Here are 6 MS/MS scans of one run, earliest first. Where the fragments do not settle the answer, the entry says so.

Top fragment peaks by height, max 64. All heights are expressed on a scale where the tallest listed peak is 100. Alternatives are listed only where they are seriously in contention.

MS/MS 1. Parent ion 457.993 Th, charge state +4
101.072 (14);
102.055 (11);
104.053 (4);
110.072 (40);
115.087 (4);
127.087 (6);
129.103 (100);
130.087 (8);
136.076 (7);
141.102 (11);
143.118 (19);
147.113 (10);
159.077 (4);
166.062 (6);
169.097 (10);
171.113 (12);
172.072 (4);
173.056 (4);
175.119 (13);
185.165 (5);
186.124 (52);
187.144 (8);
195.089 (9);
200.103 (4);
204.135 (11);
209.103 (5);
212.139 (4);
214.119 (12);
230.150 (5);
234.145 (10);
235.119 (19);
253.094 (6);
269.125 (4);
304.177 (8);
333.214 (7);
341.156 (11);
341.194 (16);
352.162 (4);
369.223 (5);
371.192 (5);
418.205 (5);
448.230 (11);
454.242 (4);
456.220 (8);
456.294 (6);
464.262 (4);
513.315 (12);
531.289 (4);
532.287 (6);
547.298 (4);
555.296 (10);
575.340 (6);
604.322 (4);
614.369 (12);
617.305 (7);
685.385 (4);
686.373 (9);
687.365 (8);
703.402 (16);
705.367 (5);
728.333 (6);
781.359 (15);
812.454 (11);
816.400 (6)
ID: EPRAPVVTVMGHVDHGK [90%]
Share of listed intensity explained: 40%
Identified fragments: a1 (102.06); imm(M) (104.05); imm(H) (110.07); y1-H2O (129.10); y1-NH3 (130.09); y1 (147.11); y2-H2O (186.12); y2 (204.14); y3 (341.19); b4 (454.24); y4 (456.22); b10-NH3^2 (532.29)

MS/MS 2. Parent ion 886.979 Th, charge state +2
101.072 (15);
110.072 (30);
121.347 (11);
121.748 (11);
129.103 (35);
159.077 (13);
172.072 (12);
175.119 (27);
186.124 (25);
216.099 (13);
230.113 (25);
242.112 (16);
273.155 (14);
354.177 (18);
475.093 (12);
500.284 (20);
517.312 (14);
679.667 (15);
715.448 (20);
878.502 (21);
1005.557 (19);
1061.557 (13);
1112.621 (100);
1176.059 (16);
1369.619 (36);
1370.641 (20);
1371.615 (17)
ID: ASTQSGKPHYVVATIGR isolated at M+1 [90%]
Share of listed intensity explained: 60%
Identified fragments: imm(Q) (101.07); imm(H) (110.07); b2 (159.08); y1 (175.12); internal GK (186.12); internal QS (216.10); internal TQ (230.11); b3-H2O (242.11); internal SGK (273.16); y5-NH3 (500.28); y5 (517.31); y7 (715.45); y8 (878.50); y10 (1112.62)

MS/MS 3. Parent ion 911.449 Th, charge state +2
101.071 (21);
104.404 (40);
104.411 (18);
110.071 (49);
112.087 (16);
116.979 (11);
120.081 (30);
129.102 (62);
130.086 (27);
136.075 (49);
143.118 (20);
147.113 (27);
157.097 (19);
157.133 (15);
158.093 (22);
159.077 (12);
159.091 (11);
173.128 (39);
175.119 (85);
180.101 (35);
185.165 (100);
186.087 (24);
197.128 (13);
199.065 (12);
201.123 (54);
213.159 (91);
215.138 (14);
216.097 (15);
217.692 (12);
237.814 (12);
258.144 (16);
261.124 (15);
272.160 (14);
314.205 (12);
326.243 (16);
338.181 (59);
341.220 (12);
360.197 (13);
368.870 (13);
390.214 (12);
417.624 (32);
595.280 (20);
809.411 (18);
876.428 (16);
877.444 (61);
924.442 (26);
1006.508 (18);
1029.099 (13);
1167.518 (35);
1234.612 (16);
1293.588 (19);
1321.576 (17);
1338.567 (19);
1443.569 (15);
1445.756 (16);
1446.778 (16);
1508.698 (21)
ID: SLISQSNSQPVQ[+0.9840]VDYR [60%]; another sequence or form [40%]
Identified fragments: imm(Q) (101.07); imm(R-NH3) (112.09); imm(Y) (136.08); y1-NH3 (158.09); a2 (173.13); y1 (175.12); b2 (201.12); b3 (314.21); y2 (338.18); y10-NH3^2 (595.28); y7 (877.44); y11 (1293.59); y13 (1508.70)

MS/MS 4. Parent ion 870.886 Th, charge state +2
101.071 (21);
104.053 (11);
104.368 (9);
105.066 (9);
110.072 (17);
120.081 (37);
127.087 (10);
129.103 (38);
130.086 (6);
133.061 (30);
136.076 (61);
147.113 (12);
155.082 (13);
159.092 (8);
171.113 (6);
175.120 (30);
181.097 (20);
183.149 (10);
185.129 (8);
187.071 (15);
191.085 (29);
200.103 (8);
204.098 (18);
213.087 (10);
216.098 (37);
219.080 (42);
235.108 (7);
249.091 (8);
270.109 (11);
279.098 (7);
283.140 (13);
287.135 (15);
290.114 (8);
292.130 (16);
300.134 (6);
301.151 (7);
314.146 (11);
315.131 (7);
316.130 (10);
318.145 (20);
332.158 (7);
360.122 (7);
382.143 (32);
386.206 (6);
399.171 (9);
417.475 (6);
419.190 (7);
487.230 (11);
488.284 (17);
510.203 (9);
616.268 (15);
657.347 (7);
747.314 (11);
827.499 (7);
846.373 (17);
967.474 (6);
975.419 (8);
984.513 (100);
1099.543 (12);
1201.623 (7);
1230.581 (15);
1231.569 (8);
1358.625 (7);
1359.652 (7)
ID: M[+15.9949]AYQMDPGNIDEALR isolated at M+1 [99%]
Share of listed intensity explained: 42%
Identified fragments: imm(Q) (101.07); imm(M) (104.05); imm(Y) (136.08); b2-CH4SO (155.08); y1 (175.12); a2 (191.09); b2 (219.08); internal DPG (270.11); b3-CH4SO (318.15); b3 (382.14); y4 (488.28); b4 (510.20); y9 (984.51); y10 (1099.54); y11 (1230.58)

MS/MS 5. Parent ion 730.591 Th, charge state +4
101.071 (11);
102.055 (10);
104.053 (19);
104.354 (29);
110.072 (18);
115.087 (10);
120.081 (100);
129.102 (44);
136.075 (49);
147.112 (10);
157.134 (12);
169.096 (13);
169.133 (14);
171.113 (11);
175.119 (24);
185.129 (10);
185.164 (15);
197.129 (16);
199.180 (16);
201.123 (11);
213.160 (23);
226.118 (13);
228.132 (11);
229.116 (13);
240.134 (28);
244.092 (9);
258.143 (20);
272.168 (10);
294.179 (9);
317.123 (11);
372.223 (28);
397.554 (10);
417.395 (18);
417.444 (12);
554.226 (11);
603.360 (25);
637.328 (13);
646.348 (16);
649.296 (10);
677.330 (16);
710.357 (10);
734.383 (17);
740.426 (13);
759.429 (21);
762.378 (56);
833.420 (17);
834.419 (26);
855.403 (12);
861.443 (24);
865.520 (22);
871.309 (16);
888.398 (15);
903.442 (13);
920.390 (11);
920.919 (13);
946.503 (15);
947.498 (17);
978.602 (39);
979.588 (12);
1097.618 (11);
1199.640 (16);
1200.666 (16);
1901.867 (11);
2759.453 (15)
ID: DRDVYLVFAPDEREM[+15.9949]YPEPQNYR isolated at M+1 [90%]
Share of listed intensity explained: 32%
Identified fragments: imm(Q) (101.07); imm(E) (102.06); imm(M) (104.05); imm(F) (120.08); imm(Y) (136.08); y1 (175.12); b5 (649.30); y5 (677.33); a6 (734.38); b6 (762.38); b7 (861.44); y14-CH4SO^2 (888.40); y7 (903.44); y14^2 (920.39)

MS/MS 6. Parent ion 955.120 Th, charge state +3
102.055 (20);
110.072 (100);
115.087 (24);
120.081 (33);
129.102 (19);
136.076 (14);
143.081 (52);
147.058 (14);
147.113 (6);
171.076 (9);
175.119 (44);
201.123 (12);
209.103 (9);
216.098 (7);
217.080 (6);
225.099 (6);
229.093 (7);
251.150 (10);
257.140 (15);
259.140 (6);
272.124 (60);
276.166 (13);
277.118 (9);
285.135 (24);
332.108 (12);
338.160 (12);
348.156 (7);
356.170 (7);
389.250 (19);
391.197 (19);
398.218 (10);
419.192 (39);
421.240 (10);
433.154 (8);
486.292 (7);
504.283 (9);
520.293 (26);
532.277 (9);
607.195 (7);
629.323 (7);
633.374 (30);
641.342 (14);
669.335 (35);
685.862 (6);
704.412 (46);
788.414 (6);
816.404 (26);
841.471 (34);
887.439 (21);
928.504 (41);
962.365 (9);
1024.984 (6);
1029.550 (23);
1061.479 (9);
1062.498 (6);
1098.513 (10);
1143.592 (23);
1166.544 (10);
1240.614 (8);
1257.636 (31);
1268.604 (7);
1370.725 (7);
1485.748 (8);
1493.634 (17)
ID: AAEFIHFAC[+71.0371]TSEDINNTSHALMLTR [90%]
Share of listed intensity explained: 87%
Identified fragments: imm(E) (102.06); imm(H) (110.07); a2 (115.09); imm(F) (120.08); b2 (143.08); y1 (175.12); internal HA (209.10); internal NT (216.10); internal SE (217.08); internal SH (225.10); internal NN (229.09); internal IH (251.15); internal HF-CO (257.14); y2-NH3 (259.14); b3 (272.12); y2 (276.17); internal EF (277.12); internal HF (285.14); internal SED (332.11); internal AEF (348.16); internal HFA (356.17); y3 (389.25); a4 (391.20); internal FIH (398.22); b4 (419.19); y7^2 (421.24); internal TSED (433.15); a5 (504.28); y4 (520.29); b5 (532.28); y11^2 (629.32); y5 (633.37); a6 (641.34); b6 (669.34); y12^2 (685.86); y6 (704.41); b7 (816.40); y7 (841.47); b8 (887.44); y8 (928.50); y9 (1029.55); b9 (1061.48); y10 (1143.59); y20^2 (1166.54); y11-NH3 (1240.61); y11 (1257.64); y12 (1370.73); y13 (1485.75); b13 (1493.63)

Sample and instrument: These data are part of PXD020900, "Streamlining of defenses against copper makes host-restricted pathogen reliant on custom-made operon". Origin (species): Bordetella bronchiseptica. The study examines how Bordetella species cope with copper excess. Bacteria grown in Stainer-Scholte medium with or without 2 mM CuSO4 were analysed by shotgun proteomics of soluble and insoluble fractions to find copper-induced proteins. Sample details: material: cells; medium: Stainer-Scholte medium. Protease used: trypsin. Spectra from Q Exactive.